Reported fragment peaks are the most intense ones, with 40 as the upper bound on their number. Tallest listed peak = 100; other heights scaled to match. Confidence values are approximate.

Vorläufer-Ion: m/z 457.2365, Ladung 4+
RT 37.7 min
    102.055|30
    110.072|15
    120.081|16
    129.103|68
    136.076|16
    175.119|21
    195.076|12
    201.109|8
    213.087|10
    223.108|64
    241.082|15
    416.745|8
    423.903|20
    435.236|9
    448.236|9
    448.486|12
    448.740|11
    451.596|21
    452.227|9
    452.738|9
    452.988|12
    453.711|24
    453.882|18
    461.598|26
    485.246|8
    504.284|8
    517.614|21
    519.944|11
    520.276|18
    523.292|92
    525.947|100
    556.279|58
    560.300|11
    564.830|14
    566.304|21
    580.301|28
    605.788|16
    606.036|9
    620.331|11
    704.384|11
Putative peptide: SYLREDTEKNTKWR
Probability: 90%
Modifications: none; Theoretical neutral mass: 1824.9119 Da; Precursor mass error: +2.8 ppm; Matched intensity: 31%; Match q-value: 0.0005; Precursor neutral mass: 1824.917 Da
Interpreted peaks: 175.12 (y1) | 704.38 (y5) | 416.75 (y6^2+) | 525.95 (y12^3+) | 580.30 (y13^3+) | 223.11 (a2) | 102.06 (imm E) | 136.08 (imm Y)

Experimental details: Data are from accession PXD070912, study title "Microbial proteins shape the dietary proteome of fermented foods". Metaproteomic survey of 17 fermented foods, each analysed in triplicate, to measure how much microbial protein contributes to the food proteome. This subset holds three tempeh runs. Sample details: material: tempeh; extract: SDS lysate, S-Trap tryptic peptides. The digestion used trypsin. Recorded with HCD fragmentation (instrument: Orbitrap Exploris 480).